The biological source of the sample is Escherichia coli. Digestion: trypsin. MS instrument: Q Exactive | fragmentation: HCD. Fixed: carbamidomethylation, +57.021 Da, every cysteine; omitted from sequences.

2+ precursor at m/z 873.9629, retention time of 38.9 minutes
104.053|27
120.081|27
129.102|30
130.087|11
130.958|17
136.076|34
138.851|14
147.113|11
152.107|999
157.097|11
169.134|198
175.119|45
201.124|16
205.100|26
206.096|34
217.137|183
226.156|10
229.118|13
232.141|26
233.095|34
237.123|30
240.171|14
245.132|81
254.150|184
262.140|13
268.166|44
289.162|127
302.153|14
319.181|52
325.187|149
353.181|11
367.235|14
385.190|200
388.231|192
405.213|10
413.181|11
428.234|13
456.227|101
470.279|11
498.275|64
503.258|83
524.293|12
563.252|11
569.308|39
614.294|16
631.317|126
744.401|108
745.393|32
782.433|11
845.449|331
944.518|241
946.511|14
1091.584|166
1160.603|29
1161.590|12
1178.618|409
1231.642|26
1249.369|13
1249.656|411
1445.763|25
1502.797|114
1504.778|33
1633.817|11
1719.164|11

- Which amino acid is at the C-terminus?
  R = arginine.

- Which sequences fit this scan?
  IMGK[+68.0262]ASFVTLQDVGGR
Posterior probability: 99%

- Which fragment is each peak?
  y12 1249.656; y11 1178.618; y8 845.449; y9 944.518; int. MGK[+68.0262] 385.190; y4 388.231; int. GK[+68.0262] 254.150; a2 217.137; y10 1091.584; int. GK[+68.0262]A 325.187; y3 289.162; y6 631.317; y14 1502.797; y7 744.401; int. MGK[+68.0262]A 456.227; y5 503.258; b2 245.132; b4 498.275; y1 175.119; int. K[+68.0262]A 268.166; b5 569.308; int. VG-CO 129.102; y11-H2O 1160.603; imm. M 104.053; imm. F 120.081; y2 232.141; y12-H2O 1231.642; y13 1445.763; int. VT 201.124; y6-NH3 614.294; int. K[+68.0262]A-CO 240.171; b3 302.153; y11-NH3 1161.590; int. VG 157.097; a4 470.279; int. GK[+68.0262]-CO 226.156; int. ASFV 405.213

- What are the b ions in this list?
  b2, b3, b4 and b5.

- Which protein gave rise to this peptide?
  Lysine--tRNA ligase (lysS, Q8XD57), residues 79 to 94; the same sequence is also encoded elsewhere (other genes: 1).